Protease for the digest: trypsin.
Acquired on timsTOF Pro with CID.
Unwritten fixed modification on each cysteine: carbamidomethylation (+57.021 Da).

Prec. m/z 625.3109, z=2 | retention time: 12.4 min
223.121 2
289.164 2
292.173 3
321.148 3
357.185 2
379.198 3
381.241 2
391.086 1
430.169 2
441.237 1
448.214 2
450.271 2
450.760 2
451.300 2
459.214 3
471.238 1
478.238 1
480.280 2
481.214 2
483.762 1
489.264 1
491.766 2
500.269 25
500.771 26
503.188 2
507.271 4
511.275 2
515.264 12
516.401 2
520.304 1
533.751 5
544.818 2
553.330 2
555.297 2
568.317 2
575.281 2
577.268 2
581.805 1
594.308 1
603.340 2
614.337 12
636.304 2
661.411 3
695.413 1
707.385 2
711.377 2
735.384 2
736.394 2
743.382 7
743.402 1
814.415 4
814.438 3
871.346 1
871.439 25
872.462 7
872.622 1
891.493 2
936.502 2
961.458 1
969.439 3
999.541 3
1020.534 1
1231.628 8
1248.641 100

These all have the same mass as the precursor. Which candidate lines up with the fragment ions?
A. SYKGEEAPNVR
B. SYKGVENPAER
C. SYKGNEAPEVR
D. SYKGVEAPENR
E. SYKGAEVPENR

SYKGAEVPENR, labeled E. b and y ions matched: 6 for A, 6 for B, 6 for C, 9 for D and 12 for E.

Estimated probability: 0.99
Fragment ions: 289.164 [y2], 515.264 [y4], 614.337 [y5], 743.382 [y6], 814.415 [y7], 871.439 [y8], 999.541 [y9], 500.269 [y9++], 581.805 [y10++], 379.198 [b3], 507.271 [b5], 636.304 [b6], 735.384 [b7], 961.458 [b9], 491.766 [y9-NH3++], 707.385 [a7], 500.771 [y9++ M+1]